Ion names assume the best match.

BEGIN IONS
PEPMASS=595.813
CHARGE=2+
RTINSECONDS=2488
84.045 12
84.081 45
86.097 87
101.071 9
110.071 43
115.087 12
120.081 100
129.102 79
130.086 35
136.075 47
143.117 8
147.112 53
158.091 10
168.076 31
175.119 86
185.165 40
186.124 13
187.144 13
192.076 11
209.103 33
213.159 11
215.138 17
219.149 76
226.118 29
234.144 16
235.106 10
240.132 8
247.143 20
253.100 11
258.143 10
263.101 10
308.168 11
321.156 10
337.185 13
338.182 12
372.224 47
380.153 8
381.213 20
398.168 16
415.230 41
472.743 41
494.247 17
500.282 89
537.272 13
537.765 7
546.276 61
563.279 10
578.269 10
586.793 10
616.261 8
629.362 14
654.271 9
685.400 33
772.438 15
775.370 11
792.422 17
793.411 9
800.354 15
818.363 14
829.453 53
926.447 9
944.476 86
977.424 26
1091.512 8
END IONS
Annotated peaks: 175.119 y1, 500.282 y4, 685.400 y6, 772.438 y7, 829.453 y8, 415.230 y8(2+), 944.476 y9, 472.743 y9(2+), 546.276 y10(2+), 247.143 b2, 158.091 y1-NH3, 537.272 y10-H2O(2+), 537.765 y10-NH3(2+), 219.149 a2, 186.124 internal GK, 235.106 internal FN(+0.98)-CO, 263.101 internal FN(+0.98), 84.081 imm. K-NH3, 86.097 imm. L/I, 120.081 imm. F
Best match: VFN(+0.98)GSGKPIDR
Reliability: near certain, 99%
Bonds covered: 7 of 10
Order not fixed by the main ion series: G6-K7, P8-D10

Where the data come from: In terms of species, the sample is from Mus musculus. The sample: genotype: wild type. Protease for the digest: trypsin. Fragmentation by HCD; spectra measured on Q Exactive Plus.